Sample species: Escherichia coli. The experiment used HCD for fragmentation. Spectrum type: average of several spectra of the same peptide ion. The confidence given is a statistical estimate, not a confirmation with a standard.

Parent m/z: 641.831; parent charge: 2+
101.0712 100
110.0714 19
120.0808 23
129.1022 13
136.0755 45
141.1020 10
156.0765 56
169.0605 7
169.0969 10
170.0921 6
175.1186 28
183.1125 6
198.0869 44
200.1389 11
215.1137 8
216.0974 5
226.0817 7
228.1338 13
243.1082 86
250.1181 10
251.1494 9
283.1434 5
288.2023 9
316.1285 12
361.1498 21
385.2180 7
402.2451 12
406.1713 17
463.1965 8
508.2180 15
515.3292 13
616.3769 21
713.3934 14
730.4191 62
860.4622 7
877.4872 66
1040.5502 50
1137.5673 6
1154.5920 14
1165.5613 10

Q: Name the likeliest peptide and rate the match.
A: (cam)-ANYFNTLNLR
Estimated probability: 0.99

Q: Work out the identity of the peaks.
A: a1 (101.0712); b2 (243.1082); y7 (877.4872); y6 (730.4191); y8 (1040.5502); imm. Y (136.0755); NT-H2O internal (198.0869); y1 (175.1186); imm. F (120.0808); y5 (616.3769); b3 (406.1713); y6-NH3 (713.3934); y9 (1154.5920); y4 (515.3292); LN internal (228.1338); y3 (402.2451); LN-CO internal (200.1389); y2 (288.2023); a2 (215.1137); y7-NH3 (860.4622); y3-NH3 (385.2180); b2-NH3 (226.0817); y9-NH3 (1137.5673); NT internal (216.0974)